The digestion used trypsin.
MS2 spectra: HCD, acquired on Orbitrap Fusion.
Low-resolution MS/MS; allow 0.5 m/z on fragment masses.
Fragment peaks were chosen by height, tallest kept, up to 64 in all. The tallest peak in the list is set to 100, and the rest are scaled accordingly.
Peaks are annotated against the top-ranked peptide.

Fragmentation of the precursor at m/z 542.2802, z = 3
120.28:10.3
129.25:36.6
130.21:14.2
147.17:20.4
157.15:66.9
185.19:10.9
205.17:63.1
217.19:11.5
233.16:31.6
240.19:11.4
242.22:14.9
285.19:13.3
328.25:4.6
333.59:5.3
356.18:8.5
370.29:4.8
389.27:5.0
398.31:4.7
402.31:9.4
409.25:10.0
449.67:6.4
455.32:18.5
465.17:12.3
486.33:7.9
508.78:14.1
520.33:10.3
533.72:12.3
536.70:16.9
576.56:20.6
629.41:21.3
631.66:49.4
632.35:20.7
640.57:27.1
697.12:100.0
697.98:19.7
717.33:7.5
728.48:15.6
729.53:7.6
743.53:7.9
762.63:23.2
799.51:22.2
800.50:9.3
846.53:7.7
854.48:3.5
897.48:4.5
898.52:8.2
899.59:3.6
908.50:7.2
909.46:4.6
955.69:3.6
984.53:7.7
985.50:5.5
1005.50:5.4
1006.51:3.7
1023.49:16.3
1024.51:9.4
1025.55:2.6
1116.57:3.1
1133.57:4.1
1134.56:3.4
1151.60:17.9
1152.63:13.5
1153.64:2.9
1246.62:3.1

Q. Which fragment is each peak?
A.
147.17  y1
409.25  y3
398.31  y6^2+
908.50  y7
1023.49  y8
1151.60  y9
576.56  y9^2+
640.57  y10^2+
697.12  y11^2+
465.17  y11^3+
762.63  y12^2+
508.78  y12^3+
233.16  b2
717.33  b6
129.25  y1-H2O
520.33  y4-H2O
389.27  y6-H2O^2+
1005.50  y8-H2O
1133.57  y9-H2O
328.25  b3-H2O
205.17  a2
536.70  parent-H2O^3+
120.28  Imm-F
909.46  y7 13C
1024.51  y8 13C
1134.56  y9-H2O 13C
1152.63  y9 13C

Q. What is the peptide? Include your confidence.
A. TMIQKDLEKEFDK
Certainty: firm, 99%

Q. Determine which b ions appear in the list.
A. b2 and b6.

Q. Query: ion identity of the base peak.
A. What appears at m/z 697.12 is y11^2+, namely the last 11 residues (IQKDLEKEFDK), charge 2+.